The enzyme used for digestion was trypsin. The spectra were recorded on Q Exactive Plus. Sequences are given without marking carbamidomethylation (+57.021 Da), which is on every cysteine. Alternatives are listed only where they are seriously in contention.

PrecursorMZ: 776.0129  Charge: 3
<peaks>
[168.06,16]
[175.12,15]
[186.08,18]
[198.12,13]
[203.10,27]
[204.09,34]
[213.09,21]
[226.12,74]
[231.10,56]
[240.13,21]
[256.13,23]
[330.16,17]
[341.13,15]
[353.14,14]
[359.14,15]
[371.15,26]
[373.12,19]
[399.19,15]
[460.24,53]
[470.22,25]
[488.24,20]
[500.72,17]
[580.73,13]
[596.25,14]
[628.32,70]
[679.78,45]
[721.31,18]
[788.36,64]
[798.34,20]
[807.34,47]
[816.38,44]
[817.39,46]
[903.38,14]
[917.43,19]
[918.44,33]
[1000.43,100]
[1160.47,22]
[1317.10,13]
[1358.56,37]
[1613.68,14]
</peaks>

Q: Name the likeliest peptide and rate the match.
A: TEVSAPQPGTPTCPDCPAPMGR, 99%

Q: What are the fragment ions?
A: y1 (175.12); int. PQ-CO (198.12); a2 (203.10); b2-H2O (213.09); int. PQ (226.12); b2 (231.10); int. SAP (256.13); b3 (330.16); int. PTC-H2O (341.13); int. PTC (359.14); int. CPD (373.12); b4-H2O (399.19); y4 (460.24); b5-H2O (470.22); b5 (488.24); y9²⁺ (500.72); y10²⁺ (580.73); y6 (628.32); y12²⁺ (679.78); y13-H2O²⁺ (721.31); y7 (788.36); y15-H2O²⁺ (798.34); y15²⁺ (807.34); y8 (903.38); y9 (1000.43); y10 (1160.47); y12 (1358.56); y15 (1613.68)